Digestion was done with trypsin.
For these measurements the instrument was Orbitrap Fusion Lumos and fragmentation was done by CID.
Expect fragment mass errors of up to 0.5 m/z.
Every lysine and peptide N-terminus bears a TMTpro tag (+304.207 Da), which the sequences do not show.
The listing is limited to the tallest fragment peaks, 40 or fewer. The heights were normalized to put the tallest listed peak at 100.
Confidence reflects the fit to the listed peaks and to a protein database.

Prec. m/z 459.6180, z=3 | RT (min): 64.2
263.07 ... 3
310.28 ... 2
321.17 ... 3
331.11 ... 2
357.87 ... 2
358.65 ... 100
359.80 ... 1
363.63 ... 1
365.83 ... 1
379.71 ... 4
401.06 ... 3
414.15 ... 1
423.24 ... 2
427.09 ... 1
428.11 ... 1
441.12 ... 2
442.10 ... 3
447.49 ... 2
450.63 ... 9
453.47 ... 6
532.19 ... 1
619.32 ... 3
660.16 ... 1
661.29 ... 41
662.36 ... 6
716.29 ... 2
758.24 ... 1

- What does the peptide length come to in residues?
  It has 7 residues.

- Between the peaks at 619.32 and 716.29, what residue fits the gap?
  The step is 96.97; proline (P) has residue mass 97.05 and matches it.

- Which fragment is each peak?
  y3 = 619.32, y4 = 716.29, y4^2 = 358.65, b3 = 661.29, b3^2 = 331.11, b4^2 = 379.71, precursor-H2O^3 = 453.47, b3+i = 662.36

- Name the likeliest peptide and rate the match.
  QVEPPAK (0.98)